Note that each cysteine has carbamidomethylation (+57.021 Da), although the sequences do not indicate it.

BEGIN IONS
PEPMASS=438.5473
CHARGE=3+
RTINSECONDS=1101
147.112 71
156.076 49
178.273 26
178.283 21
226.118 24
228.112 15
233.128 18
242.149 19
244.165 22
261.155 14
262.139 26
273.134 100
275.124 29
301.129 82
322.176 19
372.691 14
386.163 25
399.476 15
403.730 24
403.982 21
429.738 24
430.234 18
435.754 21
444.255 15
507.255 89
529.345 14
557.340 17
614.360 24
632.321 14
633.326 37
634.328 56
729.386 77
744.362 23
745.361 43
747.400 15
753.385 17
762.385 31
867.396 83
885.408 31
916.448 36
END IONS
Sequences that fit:
1. HYPYYRTADK - high
Modifications: none; Precursor mass error: +0.0 ppm; Explained intensity: 32%; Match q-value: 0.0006
Annotated peaks:
273.134: a2
507.255: y8++
301.129: b2
147.112: y1
916.448: y7
262.139: y2
753.385: y6
Further peaks fit a co-eluting peptide: RSLSLGDK, charge 2, m/z 438.25; its peaks: b4 444.255, b5 557.340, b6 614.360, b7 729.386

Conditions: Species listed for the study: Homo sapiens and Mus musculus. Digestion was done with trypsin. The spectra come from Orbitrap Fusion Lumos, and fragmentation was by HCD.